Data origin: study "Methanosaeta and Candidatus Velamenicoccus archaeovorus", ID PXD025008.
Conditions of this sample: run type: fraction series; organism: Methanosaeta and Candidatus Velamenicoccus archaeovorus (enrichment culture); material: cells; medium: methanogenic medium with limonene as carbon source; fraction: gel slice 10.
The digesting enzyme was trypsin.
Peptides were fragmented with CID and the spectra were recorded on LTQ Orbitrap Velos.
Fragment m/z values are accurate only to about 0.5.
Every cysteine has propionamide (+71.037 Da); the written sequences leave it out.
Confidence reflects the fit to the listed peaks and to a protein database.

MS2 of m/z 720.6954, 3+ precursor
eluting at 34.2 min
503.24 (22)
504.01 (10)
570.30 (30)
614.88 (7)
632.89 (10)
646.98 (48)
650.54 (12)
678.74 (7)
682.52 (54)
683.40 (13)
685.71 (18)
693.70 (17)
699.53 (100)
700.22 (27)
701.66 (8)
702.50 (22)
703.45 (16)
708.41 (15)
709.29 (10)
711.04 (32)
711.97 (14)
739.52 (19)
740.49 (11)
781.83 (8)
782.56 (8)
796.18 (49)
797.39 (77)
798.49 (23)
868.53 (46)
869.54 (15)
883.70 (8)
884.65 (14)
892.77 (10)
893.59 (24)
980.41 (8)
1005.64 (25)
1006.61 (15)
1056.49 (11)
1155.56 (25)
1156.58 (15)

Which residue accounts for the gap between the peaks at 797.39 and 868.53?
The separation is 71.14, consistent with alanine (A) at residue mass 71.04.

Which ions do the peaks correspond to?
- 570.30: y5
- 797.39: y8
- 868.53: y9
- 1005.64: y10
- 503.24: y10++
- 893.59: b8
- 1056.49: b9
- 1155.56: b10
- 646.98: b11++
- 711.04: b13++
- 739.52: b14++
- 682.52: b12++ or b6
- 796.18: b15++ or b7
- 798.49: y8 isotope
- 869.54: y9 isotope
- 1006.61: y10 isotope
- 1156.58: b10 isotope

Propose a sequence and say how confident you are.
RGM(+15.99)TGYNPYVHAGGIPLGQR
Confidence: 99%